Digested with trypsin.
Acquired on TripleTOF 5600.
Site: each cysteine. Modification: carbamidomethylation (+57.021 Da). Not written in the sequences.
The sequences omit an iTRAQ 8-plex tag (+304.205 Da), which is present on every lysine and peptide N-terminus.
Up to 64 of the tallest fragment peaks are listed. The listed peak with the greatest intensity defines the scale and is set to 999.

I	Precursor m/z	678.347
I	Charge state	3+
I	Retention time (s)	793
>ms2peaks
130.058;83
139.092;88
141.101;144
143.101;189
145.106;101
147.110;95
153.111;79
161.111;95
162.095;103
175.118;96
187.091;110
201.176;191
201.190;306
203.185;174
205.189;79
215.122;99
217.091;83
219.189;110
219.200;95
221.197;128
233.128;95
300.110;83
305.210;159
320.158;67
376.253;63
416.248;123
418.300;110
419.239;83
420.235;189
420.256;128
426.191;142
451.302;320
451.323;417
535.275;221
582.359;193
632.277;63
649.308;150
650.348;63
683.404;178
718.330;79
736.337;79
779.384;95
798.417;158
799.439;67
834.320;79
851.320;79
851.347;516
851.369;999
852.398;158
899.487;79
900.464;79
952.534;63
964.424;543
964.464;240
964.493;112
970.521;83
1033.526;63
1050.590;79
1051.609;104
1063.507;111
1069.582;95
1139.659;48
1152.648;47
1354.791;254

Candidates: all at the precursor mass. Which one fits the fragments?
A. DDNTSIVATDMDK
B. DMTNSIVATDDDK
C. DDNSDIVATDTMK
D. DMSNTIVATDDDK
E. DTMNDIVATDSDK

Result: C, DDNSDIVATDTMK.

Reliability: firm, 99%
Fragment assignments:
b5+ 851.369
y1+ 451.323
b6+ 964.464
b2+ 535.275
y2+ 582.359
b1+ 420.235
y3+ 683.404
whole tag 305.210
y4+ 798.417
b3+ 649.308
b7+ 1063.507
y7+ 1069.582
y6+ 970.521
y5+ 899.487
b4-H2O+ 718.330
b4+ 736.337
b3-NH3+ 632.277